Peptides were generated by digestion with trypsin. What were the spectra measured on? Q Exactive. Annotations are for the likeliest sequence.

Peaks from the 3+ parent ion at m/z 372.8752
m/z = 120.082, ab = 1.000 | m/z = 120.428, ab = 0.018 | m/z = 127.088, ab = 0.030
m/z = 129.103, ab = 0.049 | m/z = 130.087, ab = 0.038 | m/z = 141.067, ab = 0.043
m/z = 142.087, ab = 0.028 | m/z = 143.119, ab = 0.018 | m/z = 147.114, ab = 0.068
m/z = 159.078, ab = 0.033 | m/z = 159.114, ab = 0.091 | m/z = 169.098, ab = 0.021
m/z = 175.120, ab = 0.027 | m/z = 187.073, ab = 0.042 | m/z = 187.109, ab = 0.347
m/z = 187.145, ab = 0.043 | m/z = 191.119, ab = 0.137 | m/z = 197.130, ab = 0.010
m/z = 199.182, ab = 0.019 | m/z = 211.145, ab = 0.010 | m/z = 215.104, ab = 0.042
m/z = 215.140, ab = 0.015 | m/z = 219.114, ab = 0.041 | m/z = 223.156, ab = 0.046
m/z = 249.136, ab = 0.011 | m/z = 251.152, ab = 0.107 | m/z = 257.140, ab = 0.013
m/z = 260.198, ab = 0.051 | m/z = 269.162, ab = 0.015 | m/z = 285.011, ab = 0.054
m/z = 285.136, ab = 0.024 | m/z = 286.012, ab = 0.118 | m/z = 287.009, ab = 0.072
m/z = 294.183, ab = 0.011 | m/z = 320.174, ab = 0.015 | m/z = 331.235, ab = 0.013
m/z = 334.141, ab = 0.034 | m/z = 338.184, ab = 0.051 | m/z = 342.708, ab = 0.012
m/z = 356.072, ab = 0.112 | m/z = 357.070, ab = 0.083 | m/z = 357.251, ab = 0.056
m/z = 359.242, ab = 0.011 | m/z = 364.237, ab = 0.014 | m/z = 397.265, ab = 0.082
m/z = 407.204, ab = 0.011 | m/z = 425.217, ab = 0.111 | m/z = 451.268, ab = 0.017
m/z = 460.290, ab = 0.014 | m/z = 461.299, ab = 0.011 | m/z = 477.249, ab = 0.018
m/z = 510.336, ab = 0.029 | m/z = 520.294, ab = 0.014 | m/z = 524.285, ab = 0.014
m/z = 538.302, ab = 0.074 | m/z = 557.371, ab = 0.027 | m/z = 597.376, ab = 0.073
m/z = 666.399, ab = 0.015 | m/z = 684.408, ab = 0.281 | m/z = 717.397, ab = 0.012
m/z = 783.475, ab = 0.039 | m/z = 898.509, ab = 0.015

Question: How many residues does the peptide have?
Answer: 10 residues.

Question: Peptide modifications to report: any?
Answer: No, none to report.

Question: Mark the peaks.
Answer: 120.082 [immonium F], 129.103 [y1-H2O], 130.087 [y1-NH3], 147.114 [y1], 159.078 [int. AD-CO], 159.114 [int. VS-CO], 169.098 [int. VS-H2O], 187.073 [int. AD], 187.109 [int. VS], 191.119 [a2], 215.104 [int. DV], 219.114 [b2], 223.156 [int. IH-CO], 251.152 [int. IH], 260.198 [y2], 320.174 [int. SIH-H2O], 334.141 [b3], 338.184 [int. SIH], 342.708 [y6++], 364.237 [int. IHL], 425.217 [int. SSIH], 451.268 [int. SIHL], 597.376 [y5], 666.399 [y6-H2O], 684.408 [y6], 783.475 [y7], 898.509 [y8]

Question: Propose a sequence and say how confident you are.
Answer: FADVSSIHLK, probability 99%

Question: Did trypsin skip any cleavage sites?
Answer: Zero missed sites.